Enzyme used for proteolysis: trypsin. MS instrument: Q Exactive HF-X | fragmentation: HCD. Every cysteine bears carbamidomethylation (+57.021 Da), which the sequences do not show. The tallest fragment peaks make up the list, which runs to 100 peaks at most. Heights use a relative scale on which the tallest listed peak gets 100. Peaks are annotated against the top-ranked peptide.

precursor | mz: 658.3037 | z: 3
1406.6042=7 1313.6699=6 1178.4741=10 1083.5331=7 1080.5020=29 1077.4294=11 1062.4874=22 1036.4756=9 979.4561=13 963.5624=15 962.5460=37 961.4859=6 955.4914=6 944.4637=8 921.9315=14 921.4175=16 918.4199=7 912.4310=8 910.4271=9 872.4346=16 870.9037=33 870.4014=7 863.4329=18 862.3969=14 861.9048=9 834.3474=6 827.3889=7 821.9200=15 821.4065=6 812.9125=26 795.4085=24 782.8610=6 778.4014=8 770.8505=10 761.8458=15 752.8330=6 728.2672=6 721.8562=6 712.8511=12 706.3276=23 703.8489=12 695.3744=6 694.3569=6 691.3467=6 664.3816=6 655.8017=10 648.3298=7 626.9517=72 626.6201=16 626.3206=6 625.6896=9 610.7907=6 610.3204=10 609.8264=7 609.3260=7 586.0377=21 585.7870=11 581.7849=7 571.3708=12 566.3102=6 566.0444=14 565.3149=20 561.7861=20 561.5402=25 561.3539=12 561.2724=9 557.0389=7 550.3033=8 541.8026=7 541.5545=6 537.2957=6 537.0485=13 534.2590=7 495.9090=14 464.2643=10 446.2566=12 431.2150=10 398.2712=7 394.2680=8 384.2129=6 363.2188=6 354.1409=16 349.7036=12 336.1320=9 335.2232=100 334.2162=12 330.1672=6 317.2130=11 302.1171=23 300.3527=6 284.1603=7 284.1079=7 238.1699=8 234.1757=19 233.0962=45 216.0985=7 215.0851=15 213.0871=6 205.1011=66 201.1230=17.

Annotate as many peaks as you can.
238.1699 y2
335.2232 y3
464.2643 y4
565.3149 y5
694.3569 y6
910.4271 y8
1077.4294 y9
655.8017 y11++
706.3276 y12++
770.8505 y13++
827.3889 y14++
870.9037 y15++
921.4175 y16++
233.0962 b2
795.4085 b7
317.2130 y3-H2O
446.2566 y4-H2O
979.4561 y9-H3PO4
1313.6699 y12-H3PO4
721.8562 y13-H3PO4++
761.8458 y13-H2O++
821.9200 y15-H3PO4++
861.9048 y15-H2O++
862.3969 y15-NH3++
872.4346 y16-H3PO4++
912.4310 y16-H2O++
215.0851 b2-H2O
302.1171 b3-H2O
778.4014 b7-NH3
1080.5020 b10-H3PO4
205.1011 a2
201.1230 internal SL
234.1757 internal TK(+4)
330.1672 internal SLE
363.2188 internal ETK(+4)
431.2150 internal TSLE

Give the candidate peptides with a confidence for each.
1. MTSLETK(+4)TS(ph)DTETEPSK(+4), 95%

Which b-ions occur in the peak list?
b2 and b7.

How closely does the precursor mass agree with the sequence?
The calculated m/z comes out at 658.3018, for an error of +2.9 ppm.

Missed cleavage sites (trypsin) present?
There are none.

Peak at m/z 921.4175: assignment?
Peak at m/z 921.4175, assigned y16++: the last 16 residues (TSLETKTSDTETEPSK), charge 2+.